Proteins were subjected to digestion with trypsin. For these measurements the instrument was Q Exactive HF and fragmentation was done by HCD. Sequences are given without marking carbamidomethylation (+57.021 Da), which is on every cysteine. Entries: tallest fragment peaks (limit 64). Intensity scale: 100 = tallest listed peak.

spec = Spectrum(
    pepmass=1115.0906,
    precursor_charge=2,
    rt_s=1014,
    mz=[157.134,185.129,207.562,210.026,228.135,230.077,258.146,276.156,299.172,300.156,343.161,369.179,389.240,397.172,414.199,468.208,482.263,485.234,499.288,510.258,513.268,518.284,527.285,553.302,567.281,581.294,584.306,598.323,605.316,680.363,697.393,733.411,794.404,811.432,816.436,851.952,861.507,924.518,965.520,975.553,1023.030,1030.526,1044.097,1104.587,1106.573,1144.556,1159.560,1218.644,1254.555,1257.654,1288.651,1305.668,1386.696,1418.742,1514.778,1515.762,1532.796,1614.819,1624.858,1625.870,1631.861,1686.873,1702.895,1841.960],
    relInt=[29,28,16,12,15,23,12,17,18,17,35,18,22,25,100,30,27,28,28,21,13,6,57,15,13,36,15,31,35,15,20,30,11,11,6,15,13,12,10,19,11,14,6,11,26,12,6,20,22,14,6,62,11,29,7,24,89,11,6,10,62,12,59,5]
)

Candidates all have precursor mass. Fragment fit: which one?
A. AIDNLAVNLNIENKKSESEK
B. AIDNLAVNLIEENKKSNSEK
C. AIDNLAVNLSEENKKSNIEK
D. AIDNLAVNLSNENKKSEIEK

Option D, AIDNLAVNLSNENKKSEIEK. Matched b and y ions stand at 18 for A, 18 for B, 20 for C and 27 for D.

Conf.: 99%
Annotation:
y2+ 276.156
y3+ 389.240
y4+ 518.284
y5+ 605.316
y6+ 733.411
y7+ 861.507
y8+ 975.553
y9+ 1104.587
y10+ 1218.644
y11+ 1305.668
y12+ 1418.742
y13+ 1532.796
y14+ 1631.861
y14++ 816.436
y15+ 1702.895
y15++ 851.952
y17++ 965.520
y18++ 1023.030
b2+ 185.129
b3+ 300.156
b4+ 414.199
b5+ 527.285
b6+ 598.323
b7+ 697.393
b8+ 811.432
b9+ 924.518
b15+ 1624.858
y2-H2O+ 258.146
y11-NH3+ 1288.651
y13-H2O+ 1514.778
y13-NH3+ 1515.762
b4-NH3+ 397.172
b5-NH3+ 510.258
b6-NH3+ 581.294
b7-NH3+ 680.363
b8-NH3+ 794.404
a2+ 157.134
a5+ 499.288
p-NH3++ 1106.573
int NL 228.135
int DN 230.077
int NLA 299.172
int IDN 343.161
b15+ M+1 1625.870